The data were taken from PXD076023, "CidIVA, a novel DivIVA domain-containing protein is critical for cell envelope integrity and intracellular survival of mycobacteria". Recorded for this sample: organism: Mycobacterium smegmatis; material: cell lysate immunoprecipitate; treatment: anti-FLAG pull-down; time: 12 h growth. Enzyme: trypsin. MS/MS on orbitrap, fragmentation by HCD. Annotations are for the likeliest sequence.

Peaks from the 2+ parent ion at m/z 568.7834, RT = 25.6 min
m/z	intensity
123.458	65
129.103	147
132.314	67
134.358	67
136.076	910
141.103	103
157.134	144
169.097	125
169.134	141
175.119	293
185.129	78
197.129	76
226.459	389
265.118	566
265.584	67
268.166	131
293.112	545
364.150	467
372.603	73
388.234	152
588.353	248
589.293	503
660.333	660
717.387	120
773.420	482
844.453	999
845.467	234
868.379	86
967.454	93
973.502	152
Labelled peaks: y1 at 175.12, y5 at 589.29, y6 at 660.33, y7 at 773.42, y8 at 844.45, y9 at 973.50, b2 at 293.11, b3 at 364.15, a2 at 265.12, internal AL-CO at 157.13, internal AL at 185.13, imm. Y at 136.08
Top hit: YEALAGEIDR
Match confidence: 99%
Also possible: -
Matched intensity: 71%
Bonds covered: 6 of 9
Stretches of unproven order: G6-D9